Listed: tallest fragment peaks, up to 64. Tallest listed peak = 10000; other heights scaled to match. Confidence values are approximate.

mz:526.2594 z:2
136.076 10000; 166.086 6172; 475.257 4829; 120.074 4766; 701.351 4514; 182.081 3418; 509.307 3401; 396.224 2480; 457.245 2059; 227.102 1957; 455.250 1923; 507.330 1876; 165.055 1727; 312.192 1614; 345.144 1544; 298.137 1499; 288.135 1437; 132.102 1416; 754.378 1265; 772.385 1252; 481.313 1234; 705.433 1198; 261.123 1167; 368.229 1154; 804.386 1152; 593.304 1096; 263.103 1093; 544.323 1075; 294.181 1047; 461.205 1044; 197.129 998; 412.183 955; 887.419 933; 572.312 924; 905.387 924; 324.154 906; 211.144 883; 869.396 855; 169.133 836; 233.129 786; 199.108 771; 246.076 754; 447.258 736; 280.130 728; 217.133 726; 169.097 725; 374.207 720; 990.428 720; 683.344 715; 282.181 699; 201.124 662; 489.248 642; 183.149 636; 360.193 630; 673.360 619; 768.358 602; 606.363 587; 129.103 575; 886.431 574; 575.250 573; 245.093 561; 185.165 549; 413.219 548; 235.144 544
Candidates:
1. YPLTPEANF (high, 90%)
2. PYLTPEANF (very low, 5%)
The peaks leave doubt about the order of one residue pair.
Precursor mass error: +1.9 ppm | Bonds covered: 7 of 8 | Taxon: Homo sapiens | Measured neutral mass: 1050.504 Da | Residues whose order the peaks leave open: Y1-P2
Fragment assignments (best match): 136.076 = Imm-Y | 166.086 = y1 | 233.129 = a2 | 261.123 = b2 | 263.103 = y2-NH3 | 280.130 = y2 | 294.181 = int PLT-H2O | 312.192 = int PLT | 374.207 = b3 | 412.183 = int PEAN | 447.258 = a4 | 457.245 = b4-H2O | 475.257 = b4 | 572.312 = b5 | 673.360 = a6 | 683.344 = b6-H2O | 701.351 = b6 | 754.378 = b7-H2O | 772.385 = b7 | 886.431 = b8
Probably mixed in: LPAAGVPVYY, 2+, precursor 525.29. Ions: 182.081 = y1 | 211.144 = b2 | 282.181 = b3 | 345.144 = y2 | 509.307 = b6 | 606.363 = b7 | 705.433 = b8

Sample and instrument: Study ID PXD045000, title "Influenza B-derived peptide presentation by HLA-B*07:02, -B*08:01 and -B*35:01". Taxonomy: Homo sapiens. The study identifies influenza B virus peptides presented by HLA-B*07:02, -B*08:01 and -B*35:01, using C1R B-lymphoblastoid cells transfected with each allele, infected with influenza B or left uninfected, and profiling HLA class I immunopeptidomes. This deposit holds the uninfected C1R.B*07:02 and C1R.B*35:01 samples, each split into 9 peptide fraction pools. Enzyme field: none; sample not digested. Acquisition instrument: Q Exactive.